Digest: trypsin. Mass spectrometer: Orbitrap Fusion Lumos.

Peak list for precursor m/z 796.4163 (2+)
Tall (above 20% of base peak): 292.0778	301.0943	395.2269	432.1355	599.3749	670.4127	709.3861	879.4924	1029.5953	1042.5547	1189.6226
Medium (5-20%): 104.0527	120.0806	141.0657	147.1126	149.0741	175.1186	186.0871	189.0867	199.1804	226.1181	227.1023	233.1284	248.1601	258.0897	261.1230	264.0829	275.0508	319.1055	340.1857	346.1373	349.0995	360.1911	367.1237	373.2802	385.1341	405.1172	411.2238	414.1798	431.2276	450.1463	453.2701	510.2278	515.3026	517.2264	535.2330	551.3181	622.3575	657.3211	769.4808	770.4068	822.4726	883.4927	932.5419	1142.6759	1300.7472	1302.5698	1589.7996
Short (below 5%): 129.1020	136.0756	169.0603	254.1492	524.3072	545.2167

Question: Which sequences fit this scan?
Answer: {"MC[Carbamidomethyl]GTLPYVAPELLK": "near certain"}

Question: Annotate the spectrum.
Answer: 104.0527 imm M, 129.1020 y(1)-H2O, 136.0756 imm Y, 147.1126 y(1), 227.1023 internal PE, 233.1284 internal PY-CO, 261.1230 internal PY, 264.0829 a(2), 292.0778 b(2), 301.0943 internal C[Carbamidomethyl]GT-H2O, 319.1055 internal C[Carbamidomethyl]GT, 340.1857 internal PEL, 349.0995 b(3), 360.1911 internal PYV, 373.2802 y(3), 411.2238 internal APEL, 431.2276 internal PYVA, 432.1355 b(4)-H2O, 450.1463 b(4), 453.2701 internal PELL, 515.3026 y(9)++, 545.2167 b(5)-H2O, 599.3749 y(5), 657.3211 internal PYVAPE, 670.4127 y(6), 769.4808 y(7), 932.5419 y(8), 1029.5953 y(9), 1142.6759 y(10), 1300.7472 y(12)

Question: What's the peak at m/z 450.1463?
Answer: That's b(4) at m/z 450.1463, in other words the first 4 residues (MCGT), charge 1+.